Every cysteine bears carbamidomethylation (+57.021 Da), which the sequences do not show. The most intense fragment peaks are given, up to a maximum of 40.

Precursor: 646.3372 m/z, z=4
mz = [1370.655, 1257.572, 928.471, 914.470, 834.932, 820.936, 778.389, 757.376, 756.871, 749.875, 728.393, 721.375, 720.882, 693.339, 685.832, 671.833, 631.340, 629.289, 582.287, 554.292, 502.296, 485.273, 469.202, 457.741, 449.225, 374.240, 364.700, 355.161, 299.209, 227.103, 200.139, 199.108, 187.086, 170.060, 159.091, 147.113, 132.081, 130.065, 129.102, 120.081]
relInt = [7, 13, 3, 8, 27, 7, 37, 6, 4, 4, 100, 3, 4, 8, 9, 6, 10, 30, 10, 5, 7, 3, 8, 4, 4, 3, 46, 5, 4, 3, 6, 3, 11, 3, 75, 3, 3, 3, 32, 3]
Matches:
1) VAKPPVMSFHFAQDLWPEQNIK [0.90]
Mods: none | Chemical formula: C121H180N30O31S | Monoisotopic mass: 2581.3152 Da | Matched intensity: 77% | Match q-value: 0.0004
Assigned peaks: immonium F (120.08); y1-H2O (129.10); y1 (147.11); immonium W (159.09); internal-PE-CO (199.11); internal-AK (200.14); internal-PE (227.10); b3 (299.21); internal-PEQ (355.16); y6²⁺ (364.70); y3 (374.24); y7-NH3²⁺ (449.23); y7²⁺ (457.74); internal-PEQN (469.20); y4-NH3 (485.27); y4 (502.30); internal-PEQNI (582.29); y5 (631.34); b13²⁺ (720.88); b13²⁺ 13C (721.38); y6 (728.39); b14²⁺ (778.39); b15²⁺ (834.93); y7 (914.47)

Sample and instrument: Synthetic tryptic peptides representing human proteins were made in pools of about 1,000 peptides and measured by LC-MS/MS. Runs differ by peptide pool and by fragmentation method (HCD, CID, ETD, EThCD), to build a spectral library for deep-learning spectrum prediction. Conditions of this sample: run type: standard; material: synthetic tryptic peptide pool. How were the spectra acquired? On Orbitrap Fusion ETD, using HCD. Sample: chemically synthesised peptides.